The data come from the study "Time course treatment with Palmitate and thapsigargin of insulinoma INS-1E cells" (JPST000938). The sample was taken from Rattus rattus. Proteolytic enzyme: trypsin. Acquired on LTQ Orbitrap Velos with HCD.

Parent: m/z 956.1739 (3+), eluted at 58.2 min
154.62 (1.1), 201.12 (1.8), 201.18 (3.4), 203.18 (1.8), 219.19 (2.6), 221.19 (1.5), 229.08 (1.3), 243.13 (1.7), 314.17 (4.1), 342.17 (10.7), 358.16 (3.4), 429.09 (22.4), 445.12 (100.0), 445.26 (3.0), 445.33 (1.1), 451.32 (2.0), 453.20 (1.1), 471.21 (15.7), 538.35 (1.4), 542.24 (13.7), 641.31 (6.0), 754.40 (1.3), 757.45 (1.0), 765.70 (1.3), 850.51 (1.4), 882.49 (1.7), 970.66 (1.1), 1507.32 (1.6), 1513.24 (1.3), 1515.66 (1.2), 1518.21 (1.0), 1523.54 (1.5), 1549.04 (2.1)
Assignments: b(4) at 471.21 | b(5) at 542.24 | b(3) at 342.17 | b(6) at 641.31 | a(3) at 314.17 | internal-DLE at 358.16 | y(1) at 451.32 | y(2) at 538.35 | b(7) at 754.40 | b(2) at 229.08 | b(4)-18 at 453.20
Suggested sequence: (ac)-ADLEAVLADVSYLM(ox)AM(ox)EK(itraq8)SK(itraq8) [90%]
Molecular formula: C111[13C]14H208N28[15N]2O41S2
Calculated mass: 2865.4965 Da
Precursor mass error: +1.2 ppm
Matched intensity: 28%
Residues the ladder does not order: A1-D2, A8-K18